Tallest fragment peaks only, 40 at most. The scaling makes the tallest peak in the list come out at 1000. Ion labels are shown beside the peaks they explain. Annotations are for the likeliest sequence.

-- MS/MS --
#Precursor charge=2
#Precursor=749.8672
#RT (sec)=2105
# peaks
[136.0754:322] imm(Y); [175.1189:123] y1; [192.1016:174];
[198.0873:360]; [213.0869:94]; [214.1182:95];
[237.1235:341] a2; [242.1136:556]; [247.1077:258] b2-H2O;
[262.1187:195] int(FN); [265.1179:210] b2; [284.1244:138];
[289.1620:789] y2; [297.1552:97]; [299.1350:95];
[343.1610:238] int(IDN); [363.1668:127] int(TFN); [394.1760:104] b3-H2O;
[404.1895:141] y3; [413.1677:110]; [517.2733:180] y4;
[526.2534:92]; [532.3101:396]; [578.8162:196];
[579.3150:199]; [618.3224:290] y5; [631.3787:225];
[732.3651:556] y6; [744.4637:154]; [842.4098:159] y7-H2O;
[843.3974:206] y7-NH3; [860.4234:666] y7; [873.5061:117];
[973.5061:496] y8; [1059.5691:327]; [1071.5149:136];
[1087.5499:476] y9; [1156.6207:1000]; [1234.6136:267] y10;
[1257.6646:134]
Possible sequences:
#1 YTFNLQNTIDNR | 99%
Molecular formula: C65H99N19O22
Theoretical neutral mass: 1497.7212 Da
Cleavages seen: 10 of 11
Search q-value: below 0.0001
Protein: Uncharacterized protein (Fjoh_2067, A5FI73)
Order not shown by the fragments: Y1-T2

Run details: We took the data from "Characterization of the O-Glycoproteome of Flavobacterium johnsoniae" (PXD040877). The sample originates from Flavobacterium johnsoniae UW101. Sample conditions: strain: UW101; extract: SDS-PAGE gel bands, trypsin digest. For digestion, trypsin was used. Analysis was carried out on Orbitrap Fusion Lumos.